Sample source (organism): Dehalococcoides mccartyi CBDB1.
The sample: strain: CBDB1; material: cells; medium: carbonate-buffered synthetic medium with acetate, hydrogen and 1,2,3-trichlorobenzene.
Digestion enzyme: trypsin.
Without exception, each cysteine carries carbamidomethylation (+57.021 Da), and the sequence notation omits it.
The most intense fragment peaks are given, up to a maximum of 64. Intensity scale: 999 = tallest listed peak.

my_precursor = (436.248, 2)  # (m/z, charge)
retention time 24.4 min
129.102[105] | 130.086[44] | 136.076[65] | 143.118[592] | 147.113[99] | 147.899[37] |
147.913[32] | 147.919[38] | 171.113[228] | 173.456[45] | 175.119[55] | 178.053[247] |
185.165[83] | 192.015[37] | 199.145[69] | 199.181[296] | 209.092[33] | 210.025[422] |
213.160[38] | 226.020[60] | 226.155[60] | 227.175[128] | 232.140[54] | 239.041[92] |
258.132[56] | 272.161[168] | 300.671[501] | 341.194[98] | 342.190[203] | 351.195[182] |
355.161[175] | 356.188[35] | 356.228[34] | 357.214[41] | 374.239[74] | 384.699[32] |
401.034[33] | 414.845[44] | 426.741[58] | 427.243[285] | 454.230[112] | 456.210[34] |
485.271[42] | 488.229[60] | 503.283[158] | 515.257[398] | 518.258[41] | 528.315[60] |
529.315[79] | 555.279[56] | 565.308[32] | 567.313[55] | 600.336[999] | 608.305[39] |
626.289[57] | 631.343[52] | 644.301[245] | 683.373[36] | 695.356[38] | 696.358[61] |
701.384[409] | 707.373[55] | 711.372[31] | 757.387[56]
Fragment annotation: 129.102 (y1-H2O), 130.086 (y1-NH3), 143.118 (a2), 147.113 (y1), 171.113 (b2), 272.161 (b3), 300.671 (y5 2+), 342.190 (y6-H2O 2+), 351.195 (y6 2+), 355.161 (PEQ internal), 356.228 (y3-H2O), 357.214 (y3-NH3), 374.239 (y3), 427.243 (parent-H2O 2+), 454.230 (PEQV internal), 456.210 (TPEQ internal), 485.271 (y4-H2O), 503.283 (y4), 600.336 (y5), 608.305 (b6-H2O), 683.373 (y6-H2O), 701.384 (y6), 707.373 (b7-H2O)
Assignment: GLTPEQVK [0.99]
Mods: none | Chemical formula: C38H66N10O13 | Bonds covered: 5 of 7 | Protein: Formate dehydrogenase, membrane subunit (cbdbA193, A0A916KLL5) | Residues: 387-394 | Observed mass: 870.481 Da | Residues the ladder does not order: G1-L2, Q6-V7